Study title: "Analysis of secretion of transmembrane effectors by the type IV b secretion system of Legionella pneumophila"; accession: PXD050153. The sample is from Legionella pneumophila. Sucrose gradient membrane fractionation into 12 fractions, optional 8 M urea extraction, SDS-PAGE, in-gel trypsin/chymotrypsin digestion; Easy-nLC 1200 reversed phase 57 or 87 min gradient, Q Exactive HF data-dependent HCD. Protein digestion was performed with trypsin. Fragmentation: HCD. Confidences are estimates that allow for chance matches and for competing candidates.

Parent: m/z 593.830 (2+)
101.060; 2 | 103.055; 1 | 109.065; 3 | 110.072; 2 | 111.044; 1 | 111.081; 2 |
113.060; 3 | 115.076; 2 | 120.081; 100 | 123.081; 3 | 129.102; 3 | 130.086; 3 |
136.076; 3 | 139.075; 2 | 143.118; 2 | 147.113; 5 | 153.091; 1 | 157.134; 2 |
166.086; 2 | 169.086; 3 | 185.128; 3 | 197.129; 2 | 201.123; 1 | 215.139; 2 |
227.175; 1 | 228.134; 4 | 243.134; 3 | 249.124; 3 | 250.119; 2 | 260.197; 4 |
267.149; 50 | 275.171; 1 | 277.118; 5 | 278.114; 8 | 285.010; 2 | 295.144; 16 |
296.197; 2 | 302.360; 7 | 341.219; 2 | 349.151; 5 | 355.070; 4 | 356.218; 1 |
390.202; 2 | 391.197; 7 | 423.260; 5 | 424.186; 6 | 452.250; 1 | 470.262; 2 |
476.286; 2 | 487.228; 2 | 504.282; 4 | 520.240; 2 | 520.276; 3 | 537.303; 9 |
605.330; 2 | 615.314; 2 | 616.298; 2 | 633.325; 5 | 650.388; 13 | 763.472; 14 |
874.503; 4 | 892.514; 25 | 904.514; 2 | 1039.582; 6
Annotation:
y1 147.113
y2 260.197
y3 423.260
y4 537.303
y5 650.388
y6 763.472
y7 892.514
y8 1039.582
b2 295.144
b3 424.186
y1-H2O 129.102
y1-NH3 130.086
y4-NH3 520.276
y7-H2O 874.503
a2 267.149
int EI-CO 215.139
int IL 227.175
int LN 228.134
int EI 243.134
int FE-CO 249.124
int NY-CO 250.119
int FE 277.118
int NY 278.114
int ILN 341.219
int EIL 356.218
int FEI 390.202
int LNY 391.197
int EILN 470.262
int ILNY 504.282
imm. F 120.081
imm. Y 136.076
Rank 1: FFEILNYIK - near certain, 99%
Modified residues: none; Formula: C60H87N11O14; Monoisotopic mass: 1185.6434 Da; Share of listed intensity explained: 80%; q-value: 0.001; Order not fixed by the main ion series: none